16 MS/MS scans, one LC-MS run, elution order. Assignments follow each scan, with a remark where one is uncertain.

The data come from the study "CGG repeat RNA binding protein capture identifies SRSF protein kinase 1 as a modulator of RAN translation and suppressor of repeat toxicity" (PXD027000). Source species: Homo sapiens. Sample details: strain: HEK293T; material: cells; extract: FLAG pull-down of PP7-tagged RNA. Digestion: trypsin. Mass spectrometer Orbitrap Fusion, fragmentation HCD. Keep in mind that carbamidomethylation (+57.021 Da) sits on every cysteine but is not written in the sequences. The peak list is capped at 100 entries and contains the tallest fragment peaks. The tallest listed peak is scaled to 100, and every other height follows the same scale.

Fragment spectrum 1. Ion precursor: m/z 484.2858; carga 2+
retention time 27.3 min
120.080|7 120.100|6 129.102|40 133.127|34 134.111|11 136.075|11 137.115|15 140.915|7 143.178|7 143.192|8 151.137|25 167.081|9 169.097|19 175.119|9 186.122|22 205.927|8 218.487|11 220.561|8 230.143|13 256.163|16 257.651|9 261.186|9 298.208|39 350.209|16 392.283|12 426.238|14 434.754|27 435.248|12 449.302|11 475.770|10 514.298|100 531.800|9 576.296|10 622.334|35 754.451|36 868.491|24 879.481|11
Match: VNK[+4.0251]DDIQK[+4.0251]
Probability: 99%
Modifications: a SILAC label on K3 and a SILAC label on K8
Identified fragments:
| m/z | ion |
|---|---|
| 133.127 | y1-H2O |
| 134.111 | y1-NH3 |
| 151.137 | y1 |
| 186.122 | a2 |
| 261.186 | y2-H2O |
| 392.283 | y3 |
| 426.238 | y7-NH3++ |
| 434.754 | y7++ |
| 475.770 | precursor-NH3++ |
| 576.296 | b5 |
| 622.334 | y5 |
| 754.451 | y6 |
| 868.491 | y7 |

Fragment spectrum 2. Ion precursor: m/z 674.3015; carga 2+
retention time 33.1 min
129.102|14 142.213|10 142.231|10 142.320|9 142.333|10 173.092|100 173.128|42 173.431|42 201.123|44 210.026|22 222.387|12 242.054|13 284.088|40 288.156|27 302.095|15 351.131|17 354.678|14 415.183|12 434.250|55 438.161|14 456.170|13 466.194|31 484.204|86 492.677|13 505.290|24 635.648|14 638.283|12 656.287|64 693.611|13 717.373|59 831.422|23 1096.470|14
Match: DADSQNPDAPEGK[+4.0251]
Probability: 85%
Modifications: a SILAC label on K13
Identified fragments:
| m/z | ion |
|---|---|
| 284.088 | b3-H2O |
| 302.095 | b3 |
| 434.250 | y4 |
| 505.290 | y5 |
| 717.373 | y7 |
| 831.422 | y8 |

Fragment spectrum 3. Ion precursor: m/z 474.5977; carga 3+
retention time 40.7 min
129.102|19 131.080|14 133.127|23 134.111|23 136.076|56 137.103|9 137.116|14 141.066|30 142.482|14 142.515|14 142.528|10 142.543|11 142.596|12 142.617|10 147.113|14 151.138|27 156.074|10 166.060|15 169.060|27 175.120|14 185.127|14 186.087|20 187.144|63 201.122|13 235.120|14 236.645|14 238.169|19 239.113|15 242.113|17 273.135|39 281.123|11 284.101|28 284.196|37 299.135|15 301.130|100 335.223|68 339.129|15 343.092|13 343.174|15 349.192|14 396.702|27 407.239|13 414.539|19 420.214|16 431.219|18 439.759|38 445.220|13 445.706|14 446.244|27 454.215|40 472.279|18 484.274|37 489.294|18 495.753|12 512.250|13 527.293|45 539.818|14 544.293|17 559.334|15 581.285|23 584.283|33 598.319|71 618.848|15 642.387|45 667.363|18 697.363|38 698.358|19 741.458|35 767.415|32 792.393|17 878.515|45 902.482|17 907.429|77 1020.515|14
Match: ANGTTVHVGIHPSK[+4.0251]
Probability: 99%
Modifications: a SILAC label on K14
Identified fragments:
| m/z | ion |
|---|---|
| 133.127 | y1-H2O |
| 134.111 | y1-NH3 |
| 151.138 | y1 |
| 169.060 | b2-NH3 |
| 186.087 | b2 |
| 236.645 | y4++ |
| 238.169 | y2 |
| 335.223 | y3 |
| 407.239 | int(HVGI) |
| 439.759 | y8++ |
| 472.279 | y4 |
| 489.294 | y9++ |
| 539.818 | y10++ |
| 618.848 | y12++ |
| 642.387 | y6 |
| 667.363 | y13-NH3++ |
| 741.458 | y7 |
| 878.515 | y8 |

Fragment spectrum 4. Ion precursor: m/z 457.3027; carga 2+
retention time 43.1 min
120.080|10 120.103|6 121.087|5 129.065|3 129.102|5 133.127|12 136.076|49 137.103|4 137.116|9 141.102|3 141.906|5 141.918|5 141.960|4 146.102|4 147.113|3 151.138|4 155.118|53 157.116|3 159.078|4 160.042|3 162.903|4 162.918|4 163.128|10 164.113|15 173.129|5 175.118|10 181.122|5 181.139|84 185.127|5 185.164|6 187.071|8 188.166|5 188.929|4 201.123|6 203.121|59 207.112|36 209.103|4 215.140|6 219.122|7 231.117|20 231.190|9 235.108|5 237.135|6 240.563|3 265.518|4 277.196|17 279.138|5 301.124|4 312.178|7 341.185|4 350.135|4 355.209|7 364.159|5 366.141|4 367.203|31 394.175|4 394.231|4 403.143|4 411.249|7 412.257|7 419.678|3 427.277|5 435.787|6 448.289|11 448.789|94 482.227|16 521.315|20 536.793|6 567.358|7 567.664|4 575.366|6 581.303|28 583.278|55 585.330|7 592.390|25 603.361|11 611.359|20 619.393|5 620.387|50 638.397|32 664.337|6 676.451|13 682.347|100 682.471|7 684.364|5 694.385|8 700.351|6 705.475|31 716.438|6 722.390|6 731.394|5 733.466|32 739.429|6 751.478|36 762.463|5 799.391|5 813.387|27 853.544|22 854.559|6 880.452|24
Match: R[+6.0201]LASSVLR[+6.0201]
Probability: 99%
Modifications: a heavy SILAC label on R1 and a heavy SILAC label on R8
Identified fragments:
| m/z | ion |
|---|---|
| 163.128 | y1-H2O |
| 164.113 | y1-NH3 |
| 181.139 | y1 |
| 277.196 | y2-NH3 |
| 448.789 | precursor-NH3++ |
| 521.315 | b5 |
| 567.358 | y5 |
| 592.390 | a6 |
| 603.361 | b6-NH3 |
| 620.387 | b6 |
| 638.397 | y6 |
| 705.475 | a7 |
| 716.438 | b7-NH3 |
| 733.466 | b7 |
| 751.478 | y7 |

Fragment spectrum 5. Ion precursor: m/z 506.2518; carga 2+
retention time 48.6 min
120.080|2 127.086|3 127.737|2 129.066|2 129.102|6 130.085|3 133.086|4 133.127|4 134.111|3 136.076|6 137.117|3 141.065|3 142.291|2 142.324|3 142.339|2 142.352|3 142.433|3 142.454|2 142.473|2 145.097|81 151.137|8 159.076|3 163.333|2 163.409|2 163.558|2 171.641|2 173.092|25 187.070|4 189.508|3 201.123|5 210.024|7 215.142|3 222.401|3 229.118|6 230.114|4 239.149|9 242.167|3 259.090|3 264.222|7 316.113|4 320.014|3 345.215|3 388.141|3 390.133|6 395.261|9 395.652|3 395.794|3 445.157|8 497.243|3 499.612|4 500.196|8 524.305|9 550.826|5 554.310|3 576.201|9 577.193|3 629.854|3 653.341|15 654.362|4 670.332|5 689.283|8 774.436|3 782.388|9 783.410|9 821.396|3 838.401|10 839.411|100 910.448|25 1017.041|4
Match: TAGEEEMIK[+4.0251]
Probability: 99%
Modifications: a SILAC label on K9
Identified fragments:
| m/z | ion |
|---|---|
| 129.066 | int(AG) |
| 133.127 | y1-H2O |
| 134.111 | y1-NH3 |
| 145.097 | a2 |
| 151.137 | y1 |
| 159.076 | int(GE-CO) |
| 173.092 | b2 |
| 187.070 | int(GE) |
| 230.114 | b3 |
| 259.090 | int(EE) |
| 264.222 | y2 |
| 316.113 | int(GEE) |
| 390.133 | int(EEM) |
| 395.261 | y3 |
| 445.157 | int(GEEE) |
| 497.243 | precursor-H2O++ |
| 524.305 | y4 |
| 653.341 | y5 |
| 782.388 | y6 |
| 821.396 | y7-H2O |
| 839.411 | y7 |
| 910.448 | y8 |

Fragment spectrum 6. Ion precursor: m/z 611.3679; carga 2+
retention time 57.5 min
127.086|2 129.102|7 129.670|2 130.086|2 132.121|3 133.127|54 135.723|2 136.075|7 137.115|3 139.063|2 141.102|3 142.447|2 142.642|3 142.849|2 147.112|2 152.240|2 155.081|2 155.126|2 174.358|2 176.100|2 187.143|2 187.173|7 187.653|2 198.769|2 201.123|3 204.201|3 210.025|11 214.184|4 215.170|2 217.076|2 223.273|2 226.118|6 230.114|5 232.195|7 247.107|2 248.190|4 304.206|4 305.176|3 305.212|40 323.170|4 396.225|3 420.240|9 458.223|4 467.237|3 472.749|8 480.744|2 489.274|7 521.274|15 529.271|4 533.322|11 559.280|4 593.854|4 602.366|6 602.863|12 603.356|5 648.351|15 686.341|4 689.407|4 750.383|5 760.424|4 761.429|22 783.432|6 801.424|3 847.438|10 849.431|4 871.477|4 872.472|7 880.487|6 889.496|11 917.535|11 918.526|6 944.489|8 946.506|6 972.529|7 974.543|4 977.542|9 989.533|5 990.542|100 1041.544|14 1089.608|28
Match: K[+4.0251]VTQLDLDGPK[+4.0251]
Probability: 99%
Modifications: a SILAC label on K1 and a SILAC label on K11
Identified fragments:
| m/z | ion |
|---|---|
| 127.086 | int(GP-CO) |
| 133.127 | y1-H2O |
| 155.081 | int(GP) |
| 201.123 | int(VT) |
| 204.201 | a2 |
| 214.184 | b2-H2O |
| 215.170 | b2-NH3 |
| 230.114 | int(TQ) |
| 232.195 | b2 |
| 248.190 | y2 |
| 305.212 | y3 |
| 420.240 | y4 |
| 458.223 | int(TQLD) |
| 533.322 | y5 |
| 602.366 | precursor-H2O++ |
| 602.863 | precursor-NH3++ |
| 648.351 | y6 |
| 689.407 | b6 |
| 761.429 | y7 |
| 871.477 | y8-H2O |
| 872.472 | y8-NH3 |
| 889.496 | y8 |
| 917.535 | b8 |
| 972.529 | y9-H2O |
| 974.543 | b9 |
| 990.542 | y9 |
| 1089.608 | y10 |

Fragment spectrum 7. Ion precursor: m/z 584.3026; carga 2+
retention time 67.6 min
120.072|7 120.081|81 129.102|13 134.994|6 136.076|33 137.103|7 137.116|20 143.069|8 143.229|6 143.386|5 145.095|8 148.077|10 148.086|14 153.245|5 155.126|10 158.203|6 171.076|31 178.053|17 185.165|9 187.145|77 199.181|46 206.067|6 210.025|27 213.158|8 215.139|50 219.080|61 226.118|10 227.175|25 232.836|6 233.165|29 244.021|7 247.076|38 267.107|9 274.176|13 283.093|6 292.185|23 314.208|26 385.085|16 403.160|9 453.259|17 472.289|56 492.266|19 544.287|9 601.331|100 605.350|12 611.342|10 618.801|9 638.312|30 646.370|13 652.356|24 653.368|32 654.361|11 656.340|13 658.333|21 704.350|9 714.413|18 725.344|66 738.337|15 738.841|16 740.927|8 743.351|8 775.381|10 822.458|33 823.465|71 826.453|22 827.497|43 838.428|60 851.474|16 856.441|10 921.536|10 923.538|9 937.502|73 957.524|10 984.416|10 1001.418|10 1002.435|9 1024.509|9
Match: DMVGIAQTGSGK[+4.0251]
Probability: 60%
Identified fragments:
| m/z | ion |
|---|---|
| 219.080 | a2 |
| 247.076 | b2 |
| 403.160 | b4 |
| 453.259 | y5 |
| 652.356 | y7 |
| 822.458 | y9 |
| 921.536 | y10 |

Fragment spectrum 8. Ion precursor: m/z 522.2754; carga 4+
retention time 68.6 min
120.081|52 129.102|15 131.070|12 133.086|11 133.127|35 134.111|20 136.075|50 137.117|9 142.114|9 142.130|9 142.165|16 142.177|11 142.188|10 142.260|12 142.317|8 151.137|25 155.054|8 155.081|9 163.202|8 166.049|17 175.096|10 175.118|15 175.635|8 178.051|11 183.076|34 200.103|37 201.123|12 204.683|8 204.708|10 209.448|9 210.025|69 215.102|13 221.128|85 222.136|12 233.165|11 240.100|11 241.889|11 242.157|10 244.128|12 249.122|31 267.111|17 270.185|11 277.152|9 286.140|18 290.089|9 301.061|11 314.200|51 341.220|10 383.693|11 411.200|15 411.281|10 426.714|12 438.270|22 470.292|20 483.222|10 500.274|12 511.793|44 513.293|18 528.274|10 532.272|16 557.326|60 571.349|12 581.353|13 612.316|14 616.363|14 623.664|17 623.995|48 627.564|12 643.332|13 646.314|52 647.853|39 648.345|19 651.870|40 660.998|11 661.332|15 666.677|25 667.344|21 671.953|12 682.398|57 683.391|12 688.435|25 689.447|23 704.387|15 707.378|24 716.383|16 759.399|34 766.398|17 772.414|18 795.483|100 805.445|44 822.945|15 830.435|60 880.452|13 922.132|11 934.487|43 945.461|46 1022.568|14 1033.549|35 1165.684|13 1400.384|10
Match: AQQNNVEHK[+4.0251]VETFSGVYK[+4.0251]
Probability: 99%
Modifications: a SILAC label on K9 and a SILAC label on K18
Identified fragments:
| m/z | ion |
|---|---|
| 120.081 | imm(F) |
| 133.127 | y1-H2O |
| 134.111 | y1-NH3 |
| 136.075 | imm(Y) |
| 151.137 | y1 |
| 183.076 | b2-NH3 |
| 200.103 | b2 |
| 244.128 | int(SGV) |
| 314.200 | y2 |
| 470.292 | y4 |
| 557.326 | y5 |
| 651.870 | y11++ |
| 704.387 | y6 |
| 707.378 | y12-H2O++ |
| 716.383 | y12++ |
| 805.445 | y7 |
| 822.945 | y14++ |
| 934.487 | y8 |
| 1033.549 | y9 |
| 1165.684 | y10 |

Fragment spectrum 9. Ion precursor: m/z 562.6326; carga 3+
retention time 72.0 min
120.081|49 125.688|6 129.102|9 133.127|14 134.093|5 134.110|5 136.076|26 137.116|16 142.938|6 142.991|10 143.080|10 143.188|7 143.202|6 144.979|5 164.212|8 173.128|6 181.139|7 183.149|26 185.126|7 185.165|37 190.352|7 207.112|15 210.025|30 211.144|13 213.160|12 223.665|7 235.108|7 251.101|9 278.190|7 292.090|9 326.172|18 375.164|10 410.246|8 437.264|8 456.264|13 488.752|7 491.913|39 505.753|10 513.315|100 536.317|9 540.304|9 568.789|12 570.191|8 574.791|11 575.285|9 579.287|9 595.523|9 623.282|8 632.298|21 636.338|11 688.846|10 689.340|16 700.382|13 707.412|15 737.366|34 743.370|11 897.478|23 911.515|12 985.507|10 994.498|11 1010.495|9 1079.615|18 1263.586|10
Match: LVPLDYGEDDK[+4.0251]NATK[+4.0251]
Probability: 90%
Modifications: a SILAC label on K11 and a SILAC label on K15
Identified fragments:
| m/z | ion |
|---|---|
| 133.127 | y1-H2O |
| 134.110 | y1-NH3 |
| 136.076 | imm(Y) |
| 185.165 | a2 |
| 213.160 | b2 |
| 326.172 | int(PLD) |
| 437.264 | y4 |
| 491.913 | y13+++ |
| 574.791 | y10++ |
| 632.298 | y11++ |
| 688.846 | y12++ |
| 737.366 | y13++ |
| 985.507 | y9 |
| 1263.586 | y11 |

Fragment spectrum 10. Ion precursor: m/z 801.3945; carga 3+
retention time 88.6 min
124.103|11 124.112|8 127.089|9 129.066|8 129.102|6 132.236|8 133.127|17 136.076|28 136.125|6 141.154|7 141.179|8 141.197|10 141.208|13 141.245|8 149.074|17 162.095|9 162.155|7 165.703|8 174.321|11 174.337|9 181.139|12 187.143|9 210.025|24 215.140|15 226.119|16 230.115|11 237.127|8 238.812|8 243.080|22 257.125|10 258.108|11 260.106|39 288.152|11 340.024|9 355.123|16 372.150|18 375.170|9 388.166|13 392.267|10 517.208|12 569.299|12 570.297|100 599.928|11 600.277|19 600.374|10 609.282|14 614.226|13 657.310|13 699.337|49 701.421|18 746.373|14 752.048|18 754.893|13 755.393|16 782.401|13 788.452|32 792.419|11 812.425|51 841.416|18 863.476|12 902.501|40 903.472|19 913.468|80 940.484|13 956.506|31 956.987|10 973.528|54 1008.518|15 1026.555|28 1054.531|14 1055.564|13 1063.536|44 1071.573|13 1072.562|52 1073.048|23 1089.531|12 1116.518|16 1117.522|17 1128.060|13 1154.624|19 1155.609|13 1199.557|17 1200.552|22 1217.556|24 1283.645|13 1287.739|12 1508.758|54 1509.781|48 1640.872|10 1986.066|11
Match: MQQENMK[+4.0251]PQEQLTLEPYER[+6.0201]
Probability: 99%
Modifications: a SILAC label on K7 and a heavy SILAC label on R19
Identified fragments:
| m/z | ion |
|---|---|
| 136.076 | imm(Y) |
| 181.139 | y1 |
| 237.127 | y3++ |
| 243.080 | b2-NH3 |
| 260.106 | b2 |
| 372.150 | int(QEN) |
| 388.166 | b3 |
| 517.208 | b4 |
| 569.299 | y9-NH3++ |
| 570.297 | y4 |
| 614.226 | b5-NH3 |
| 699.337 | y5 |
| 746.373 | y12-NH3++ |
| 754.893 | y12++ |
| 755.393 | y12++ isotope |
| 812.425 | y6 |
| 913.468 | y7 |
| 1026.555 | y8 |
| 1063.536 | y17-NH3++ |
| 1154.624 | y9 |
| 1283.645 | y10 |
| 1508.758 | y12 |
| 1640.872 | y13 |

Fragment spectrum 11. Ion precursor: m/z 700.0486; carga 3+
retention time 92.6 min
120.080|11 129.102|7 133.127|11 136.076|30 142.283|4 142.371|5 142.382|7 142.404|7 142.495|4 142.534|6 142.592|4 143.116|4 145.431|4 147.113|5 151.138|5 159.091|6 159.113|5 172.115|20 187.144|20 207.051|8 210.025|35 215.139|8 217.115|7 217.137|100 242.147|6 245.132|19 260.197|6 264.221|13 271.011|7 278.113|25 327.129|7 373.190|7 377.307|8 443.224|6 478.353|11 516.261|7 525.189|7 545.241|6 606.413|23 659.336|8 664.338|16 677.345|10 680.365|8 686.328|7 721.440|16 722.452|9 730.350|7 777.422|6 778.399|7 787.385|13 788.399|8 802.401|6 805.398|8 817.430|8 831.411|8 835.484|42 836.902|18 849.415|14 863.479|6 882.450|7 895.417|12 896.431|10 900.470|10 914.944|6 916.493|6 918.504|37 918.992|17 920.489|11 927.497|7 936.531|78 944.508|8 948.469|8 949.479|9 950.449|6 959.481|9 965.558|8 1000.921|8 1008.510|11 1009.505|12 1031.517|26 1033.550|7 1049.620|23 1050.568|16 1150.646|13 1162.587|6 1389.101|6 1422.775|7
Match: MIQDGK[+4.0251]GDVTITNDGATILK[+4.0251]
Probability: 99%
Modifications: a SILAC label on K6 and a SILAC label on K20
Identified fragments:
| m/z | ion |
|---|---|
| 133.127 | y1-H2O |
| 151.138 | y1 |
| 187.144 | int(TI-CO) |
| 215.139 | int(TI) |
| 217.137 | a2 |
| 245.132 | b2 |
| 264.221 | y2 |
| 373.190 | b3 |
| 377.307 | y3 |
| 478.353 | y4 |
| 516.261 | b10-H2O++ |
| 545.241 | b5 |
| 606.413 | y6 |
| 721.440 | y7 |
| 835.484 | y8 |
| 849.415 | b8 |
| 863.479 | y17++ |
| 918.992 | y18-NH3++ |
| 927.497 | y18++ |
| 936.531 | y9 |
| 948.469 | b9 |
| 949.479 | b9 isotope |
| 1031.517 | b10-H2O |
| 1049.620 | y10 |
| 1150.646 | y11 |

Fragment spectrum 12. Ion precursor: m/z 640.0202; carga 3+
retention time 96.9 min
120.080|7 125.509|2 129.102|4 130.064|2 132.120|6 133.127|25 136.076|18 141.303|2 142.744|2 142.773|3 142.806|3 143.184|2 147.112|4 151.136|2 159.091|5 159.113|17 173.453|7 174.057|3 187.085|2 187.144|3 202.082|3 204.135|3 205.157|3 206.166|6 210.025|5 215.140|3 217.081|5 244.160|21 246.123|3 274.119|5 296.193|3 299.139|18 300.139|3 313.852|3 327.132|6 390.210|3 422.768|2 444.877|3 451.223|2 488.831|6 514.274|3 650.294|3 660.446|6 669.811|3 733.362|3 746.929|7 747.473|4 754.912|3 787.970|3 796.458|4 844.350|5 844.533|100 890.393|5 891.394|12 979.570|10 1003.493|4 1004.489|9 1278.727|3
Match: YYVTIIDAPGHR[+6.0201]DFIK[+4.0251]
Probability: 60%
Identified fragments:
| m/z | ion |
|---|---|
| 120.080 | imm(F) |
| 133.127 | y1-H2O |
| 136.076 | imm(Y) |
| 151.136 | y1 |
| 299.139 | a2 |
| 327.132 | b2 |
| 746.929 | y13++ |
| 796.458 | y14++ |
| 979.570 | y8 |
| 1278.727 | y11 |

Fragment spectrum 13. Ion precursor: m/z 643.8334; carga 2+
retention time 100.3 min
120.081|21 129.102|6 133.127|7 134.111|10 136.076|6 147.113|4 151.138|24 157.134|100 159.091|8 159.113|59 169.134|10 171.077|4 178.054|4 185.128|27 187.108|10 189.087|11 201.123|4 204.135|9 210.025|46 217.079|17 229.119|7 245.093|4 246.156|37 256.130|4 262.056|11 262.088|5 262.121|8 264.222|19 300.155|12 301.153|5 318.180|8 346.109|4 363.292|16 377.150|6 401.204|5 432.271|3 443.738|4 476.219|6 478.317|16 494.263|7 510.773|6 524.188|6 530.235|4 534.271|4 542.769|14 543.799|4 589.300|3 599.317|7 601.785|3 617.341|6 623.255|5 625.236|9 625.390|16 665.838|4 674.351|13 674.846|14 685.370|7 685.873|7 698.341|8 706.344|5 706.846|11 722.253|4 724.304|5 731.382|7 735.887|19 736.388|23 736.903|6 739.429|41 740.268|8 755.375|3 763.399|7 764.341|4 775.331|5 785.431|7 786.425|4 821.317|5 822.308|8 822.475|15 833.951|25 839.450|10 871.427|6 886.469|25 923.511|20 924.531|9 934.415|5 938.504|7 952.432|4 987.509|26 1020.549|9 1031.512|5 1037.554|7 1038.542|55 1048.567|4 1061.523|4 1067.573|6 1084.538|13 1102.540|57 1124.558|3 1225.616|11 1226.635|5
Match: ALDTM[+15.9949]NFDVIK[+4.0251]
Probability: 99%
Modifications: oxidation on M5 and a SILAC label on K11
Identified fragments:
| m/z | ion |
|---|---|
| 120.081 | imm(F) |
| 133.127 | y1-H2O |
| 134.111 | y1-NH3 |
| 151.138 | y1 |
| 157.134 | a2 |
| 185.128 | b2 |
| 264.222 | y2 |
| 300.155 | b3 |
| 363.292 | y3 |
| 401.204 | b4 |
| 443.738 | y7++ |
| 478.317 | y4 |
| 494.263 | y8++ |
| 530.235 | b5-H2O |
| 542.769 | y9-H2O++ |
| 599.317 | y10-H2O++ |
| 625.390 | y5 |
| 739.429 | y6 |
| 886.469 | y7 |
| 923.511 | y8-CH4SO |
| 987.509 | y8 |
| 1038.542 | y9-CH4SO |
| 1084.538 | y9-H2O |
| 1102.540 | y9 |

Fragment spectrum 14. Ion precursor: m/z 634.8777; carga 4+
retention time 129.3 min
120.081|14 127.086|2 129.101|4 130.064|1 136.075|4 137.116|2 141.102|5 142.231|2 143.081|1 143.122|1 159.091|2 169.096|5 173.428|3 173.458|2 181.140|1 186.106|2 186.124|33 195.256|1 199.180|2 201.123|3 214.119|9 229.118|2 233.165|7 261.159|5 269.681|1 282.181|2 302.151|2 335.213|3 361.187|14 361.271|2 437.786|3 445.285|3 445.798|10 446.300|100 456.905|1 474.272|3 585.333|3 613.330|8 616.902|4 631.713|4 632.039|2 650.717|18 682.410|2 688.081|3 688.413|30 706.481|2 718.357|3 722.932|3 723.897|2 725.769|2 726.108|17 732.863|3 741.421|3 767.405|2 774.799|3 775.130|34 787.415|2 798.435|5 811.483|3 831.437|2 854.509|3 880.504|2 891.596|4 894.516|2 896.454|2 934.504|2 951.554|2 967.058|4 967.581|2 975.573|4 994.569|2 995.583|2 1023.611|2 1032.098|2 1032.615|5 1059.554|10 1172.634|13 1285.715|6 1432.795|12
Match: NVFIIGATNR[+6.0201]PDIIDPAILR[+6.0201]PGR[+6.0201]
Probability: 90%
Modifications: a heavy SILAC label on R10, a heavy SILAC label on R20 and a heavy SILAC label on R23
Identified fragments:
| m/z | ion |
|---|---|
| 120.081 | imm(F) |
| 141.102 | int(PA-CO) |
| 169.096 | int(PA) |
| 181.140 | y1 |
| 186.124 | a2 |
| 201.123 | int(DI-CO) |
| 214.119 | b2 |
| 229.118 | int(DI) |
| 233.165 | int(FI-CO) |
| 261.159 | int(FI) |
| 282.181 | int(PAI) |
| 335.213 | y3 |
| 361.187 | b3 |
| 437.786 | y8-NH3++ |
| 446.300 | y8++ |
| 474.272 | b4 |
| 616.902 | y11++ |
| 631.713 | y17+++ |
| 650.717 | y18+++ |
| 688.413 | y19+++ |
| 706.481 | y6-NH3 |
| 722.932 | y13++ |
| 726.108 | y20+++ |
| 775.130 | y21+++ |
| 891.596 | y8 |
| 967.058 | y18-NH3++ |
| 975.573 | y18++ |
| 1023.611 | y19-NH3++ |

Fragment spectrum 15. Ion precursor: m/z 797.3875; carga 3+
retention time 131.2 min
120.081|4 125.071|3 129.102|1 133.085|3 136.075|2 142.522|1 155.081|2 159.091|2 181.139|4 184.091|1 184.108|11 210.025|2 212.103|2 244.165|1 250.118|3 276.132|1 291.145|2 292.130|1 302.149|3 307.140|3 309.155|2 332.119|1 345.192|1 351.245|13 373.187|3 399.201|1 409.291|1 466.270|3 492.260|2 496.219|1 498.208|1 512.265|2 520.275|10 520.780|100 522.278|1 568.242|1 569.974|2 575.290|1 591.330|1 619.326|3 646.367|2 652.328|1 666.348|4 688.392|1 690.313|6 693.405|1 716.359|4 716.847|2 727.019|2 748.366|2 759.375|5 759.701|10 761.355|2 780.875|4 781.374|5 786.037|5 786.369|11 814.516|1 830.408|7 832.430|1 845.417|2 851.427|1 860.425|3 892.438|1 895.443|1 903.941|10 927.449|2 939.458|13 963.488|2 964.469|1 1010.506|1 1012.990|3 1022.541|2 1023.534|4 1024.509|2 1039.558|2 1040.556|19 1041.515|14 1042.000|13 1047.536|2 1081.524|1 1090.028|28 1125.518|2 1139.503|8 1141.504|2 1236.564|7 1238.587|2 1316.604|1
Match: NPPGFAFVEFEDPR[+6.0201]DAEDAVR[+6.0201]
Probability: 99%
Modifications: a heavy SILAC label on R14 and a heavy SILAC label on R21
Identified fragments:
| m/z | ion |
|---|---|
| 120.081 | imm(F) |
| 155.081 | int(PG) |
| 181.139 | y1 |
| 184.108 | a2 |
| 212.103 | b2 |
| 291.145 | b3-H2O |
| 292.130 | b3-NH3 |
| 302.149 | int(PGF) |
| 309.155 | b3 |
| 351.245 | y3 |
| 373.187 | int(PGFA) |
| 399.201 | int(PPGF) |
| 466.270 | y4 |
| 496.219 | b5-NH3 |
| 512.265 | y9-NH3++ |
| 520.780 | y9++ |
| 575.290 | int(PR[+6.0201]DAE) |
| 619.326 | int(PGFAFV) |
| 666.348 | y6 |
| 690.313 | int(PR[+6.0201]DAED) |
| 716.359 | y12++ |
| 727.019 | y19+++ |
| 759.375 | y20+++ |
| 780.875 | y13++ |
| 781.374 | y7 |
| 903.941 | y15++ |
| 939.458 | y16++ |
| 1012.990 | y17++ |
| 1022.541 | y9-H2O |
| 1023.534 | y9-NH3 |
| 1040.556 | y9 |
| 1041.515 | y18++ |
| 1081.524 | y19-NH3++ |
| 1090.028 | y19++ |

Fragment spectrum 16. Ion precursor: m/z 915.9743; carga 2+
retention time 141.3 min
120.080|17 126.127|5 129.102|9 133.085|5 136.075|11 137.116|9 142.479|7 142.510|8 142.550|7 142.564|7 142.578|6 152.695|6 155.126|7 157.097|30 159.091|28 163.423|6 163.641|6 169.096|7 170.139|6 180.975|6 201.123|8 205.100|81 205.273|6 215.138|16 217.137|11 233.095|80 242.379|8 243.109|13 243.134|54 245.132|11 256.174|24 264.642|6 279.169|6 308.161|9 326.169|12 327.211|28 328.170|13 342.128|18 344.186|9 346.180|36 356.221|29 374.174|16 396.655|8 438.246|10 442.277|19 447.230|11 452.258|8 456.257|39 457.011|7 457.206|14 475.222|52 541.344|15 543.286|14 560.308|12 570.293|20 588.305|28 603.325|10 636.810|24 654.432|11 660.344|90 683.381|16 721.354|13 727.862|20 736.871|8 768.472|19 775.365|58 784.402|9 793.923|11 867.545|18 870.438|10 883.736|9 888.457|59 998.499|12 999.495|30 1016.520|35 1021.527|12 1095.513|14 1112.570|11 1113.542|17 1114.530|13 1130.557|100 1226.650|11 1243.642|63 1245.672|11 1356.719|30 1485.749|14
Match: TMLELLNQLDGFEATK[+8.0142]
Probability: 99%
Modifications: a heavy SILAC label on K16
Identified fragments:
| m/z | ion |
|---|---|
| 120.080 | imm(F) |
| 137.116 | y1-H2O |
| 155.126 | y1 |
| 205.100 | a2 |
| 215.138 | int(LE-CO) |
| 217.137 | int(ML-CO) |
| 233.095 | b2 |
| 243.109 | int(NQ) |
| 243.134 | int(LE) |
| 245.132 | int(ML) |
| 256.174 | y2 |
| 327.211 | y3 |
| 328.170 | b3-H2O |
| 346.180 | b3 |
| 356.221 | int(LEL) |
| 374.174 | int(MLE) |
| 438.246 | y4-H2O |
| 447.230 | a4 |
| 456.257 | y4 |
| 457.206 | b4-H2O |
| 475.222 | b4 |
| 560.308 | a5 |
| 570.293 | b5-H2O |
| 588.305 | b5 |
| 603.325 | y5 |
| 660.344 | y6 |
| 683.381 | b6-H2O |
| 775.365 | y7 |
| 870.438 | y8-H2O |
| 888.457 | y8 |
| 998.499 | y9-H2O |
| 999.495 | y9-NH3 |
| 1016.520 | y9 |
| 1113.542 | y10-NH3 |
| 1130.557 | y10 |
| 1243.642 | y11 |
| 1356.719 | y12 |
| 1485.749 | y13 |